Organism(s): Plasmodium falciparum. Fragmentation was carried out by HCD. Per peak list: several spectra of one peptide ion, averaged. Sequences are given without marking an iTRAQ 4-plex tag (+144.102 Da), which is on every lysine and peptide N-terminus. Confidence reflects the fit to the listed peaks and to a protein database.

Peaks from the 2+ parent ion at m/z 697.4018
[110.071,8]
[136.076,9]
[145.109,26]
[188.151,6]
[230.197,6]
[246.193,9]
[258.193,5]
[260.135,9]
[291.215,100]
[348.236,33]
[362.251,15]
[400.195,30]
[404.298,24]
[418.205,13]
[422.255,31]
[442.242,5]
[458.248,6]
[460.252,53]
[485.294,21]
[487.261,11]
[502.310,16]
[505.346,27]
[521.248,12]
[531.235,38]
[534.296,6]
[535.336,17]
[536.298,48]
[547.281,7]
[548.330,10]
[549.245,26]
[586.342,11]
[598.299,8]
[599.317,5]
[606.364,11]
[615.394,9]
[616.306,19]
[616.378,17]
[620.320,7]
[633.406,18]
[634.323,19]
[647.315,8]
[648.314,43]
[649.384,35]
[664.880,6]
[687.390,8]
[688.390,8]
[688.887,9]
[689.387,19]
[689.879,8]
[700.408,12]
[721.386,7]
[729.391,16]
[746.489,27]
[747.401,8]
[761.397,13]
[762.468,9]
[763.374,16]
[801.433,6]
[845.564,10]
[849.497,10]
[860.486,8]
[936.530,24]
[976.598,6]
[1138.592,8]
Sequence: DASMVIQTLK, probability 99%
Calculated mass: 1392.7890 Da
Matched intensity: 44%
Labelled peaks:
291.215: y1+
648.314: b5+
531.235: b4-H2O+
400.195: b3-H2O+
746.489: y5+
505.346: y3+
549.245: b4+
145.109: whole tag
404.298: y2+
633.406: y4+
616.378: y4-NH3+
418.205: b3+
761.397: b6+
521.248: a4+
845.564: y6+
615.394: y4-H2O+
688.887: parent-NH3++
260.135: b1+
688.390: parent-H2O++
620.320: a5+
976.598: y7+